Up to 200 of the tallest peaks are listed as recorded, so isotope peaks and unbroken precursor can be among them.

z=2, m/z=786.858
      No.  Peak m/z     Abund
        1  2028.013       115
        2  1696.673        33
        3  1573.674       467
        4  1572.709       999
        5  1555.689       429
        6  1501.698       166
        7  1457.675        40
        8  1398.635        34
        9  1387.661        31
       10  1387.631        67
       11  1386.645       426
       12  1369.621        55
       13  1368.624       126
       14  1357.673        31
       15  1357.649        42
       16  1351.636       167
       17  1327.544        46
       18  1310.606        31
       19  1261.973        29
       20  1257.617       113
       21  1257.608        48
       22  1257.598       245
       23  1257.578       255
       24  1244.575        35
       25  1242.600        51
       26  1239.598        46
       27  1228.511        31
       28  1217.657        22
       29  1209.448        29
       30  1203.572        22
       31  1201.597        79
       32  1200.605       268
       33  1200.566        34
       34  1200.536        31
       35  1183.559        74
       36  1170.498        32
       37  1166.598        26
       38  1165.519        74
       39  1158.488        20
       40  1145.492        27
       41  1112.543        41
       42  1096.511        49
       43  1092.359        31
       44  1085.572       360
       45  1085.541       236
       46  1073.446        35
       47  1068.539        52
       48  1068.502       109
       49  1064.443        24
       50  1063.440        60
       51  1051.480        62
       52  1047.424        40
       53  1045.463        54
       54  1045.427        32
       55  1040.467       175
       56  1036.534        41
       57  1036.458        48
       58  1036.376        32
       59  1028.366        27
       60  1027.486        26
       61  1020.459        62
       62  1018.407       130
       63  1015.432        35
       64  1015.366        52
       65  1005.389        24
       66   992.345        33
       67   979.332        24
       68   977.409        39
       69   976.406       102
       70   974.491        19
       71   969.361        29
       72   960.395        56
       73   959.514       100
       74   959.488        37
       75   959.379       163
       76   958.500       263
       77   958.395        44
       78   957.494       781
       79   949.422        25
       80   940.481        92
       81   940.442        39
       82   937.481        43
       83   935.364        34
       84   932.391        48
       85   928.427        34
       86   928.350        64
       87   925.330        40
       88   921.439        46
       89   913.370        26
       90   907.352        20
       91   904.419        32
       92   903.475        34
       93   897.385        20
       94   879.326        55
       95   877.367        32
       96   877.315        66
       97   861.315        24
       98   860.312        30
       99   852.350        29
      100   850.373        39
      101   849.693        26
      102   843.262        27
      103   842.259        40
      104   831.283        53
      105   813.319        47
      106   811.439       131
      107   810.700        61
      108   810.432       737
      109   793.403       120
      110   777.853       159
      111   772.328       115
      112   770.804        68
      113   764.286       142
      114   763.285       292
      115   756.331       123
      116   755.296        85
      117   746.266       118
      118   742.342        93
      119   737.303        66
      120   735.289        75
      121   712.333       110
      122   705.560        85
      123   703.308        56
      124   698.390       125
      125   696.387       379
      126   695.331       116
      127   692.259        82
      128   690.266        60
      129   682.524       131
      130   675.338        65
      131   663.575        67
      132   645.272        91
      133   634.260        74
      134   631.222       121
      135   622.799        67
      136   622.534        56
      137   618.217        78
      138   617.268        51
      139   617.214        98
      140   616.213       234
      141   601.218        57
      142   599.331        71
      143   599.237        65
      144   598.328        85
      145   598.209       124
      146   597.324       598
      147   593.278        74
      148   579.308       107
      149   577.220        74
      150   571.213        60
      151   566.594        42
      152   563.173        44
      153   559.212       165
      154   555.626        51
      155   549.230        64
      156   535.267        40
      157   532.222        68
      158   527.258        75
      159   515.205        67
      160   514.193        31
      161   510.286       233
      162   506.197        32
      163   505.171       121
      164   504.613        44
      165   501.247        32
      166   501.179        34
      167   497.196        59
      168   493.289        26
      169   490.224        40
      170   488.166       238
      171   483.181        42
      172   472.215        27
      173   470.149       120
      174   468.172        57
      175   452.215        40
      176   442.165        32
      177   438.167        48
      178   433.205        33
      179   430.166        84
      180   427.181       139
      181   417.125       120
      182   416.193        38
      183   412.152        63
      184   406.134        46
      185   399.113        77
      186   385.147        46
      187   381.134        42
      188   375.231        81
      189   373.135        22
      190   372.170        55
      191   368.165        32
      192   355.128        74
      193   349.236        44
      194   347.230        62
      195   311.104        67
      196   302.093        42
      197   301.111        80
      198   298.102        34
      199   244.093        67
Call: ADEGDQFNVSYTVK (99%)
PTMs: none | Calculated mass: 1571.7104 Da | Bonds covered: 12 of 13 | Precursor neutral mass: 1571.701 Da | Cleavage: one end was not made by the enzyme | Order taken from the database: V13-K14
Peak assignments:
* 244.093 = internal DQ
* 298.102 = b3-H2O
* 347.230 = y3
* 355.128 = b4-H2O
* 373.135 = b4
* 417.125 = internal DEGD
* 470.149 = b5-H2O
* 488.166 = b5
* 510.286 = y4
* 579.308 = y5-H2O
* 597.324 = y5
* 598.209 = b6-H2O
* 598.328 = y5 isotope
* 616.213 = b6
* 617.214 = b6 isotope
* 618.217 = b6 2nd isotope
* 696.387 = y6
* 735.289 = a7
* 742.342 = y13-H2O 2+
* 746.266 = b7-NH3
* 763.285 = b7
* 764.286 = b7 isotope
* 777.853 = parent-H2O 2+
* 793.403 = y7-NH3
* 810.432 = y7
* 811.439 = y7 isotope
* 860.312 = b8-NH3
* 861.315 = b8-NH3 isotope
* 877.315 = b8
* 940.481 = y8-NH3
* 957.494 = y8
* 958.395 = b9-H2O
* 958.500 = y8 isotope
* 959.379 = b9-NH3
* 976.406 = b9
* 977.409 = b9 isotope
* 1045.427 = b10-H2O
* 1063.440 = b10
* 1064.443 = b10 isotope
* 1068.539 = y9-NH3
* 1085.572 = y9
* 1183.559 = y10-NH3
* 1200.605 = y10
* 1209.448 = b11-NH3
* 1239.598 = y11-H2O
* 1257.617 = y11
* 1327.544 = b12
* 1368.624 = y12-H2O
* 1369.621 = y12-H2O isotope
* 1386.645 = y12
* 1501.698 = y13
* 1572.709 = parent

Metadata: Peptides were produced with trypsin as the protease. Analysis was carried out on timsTOF Pro.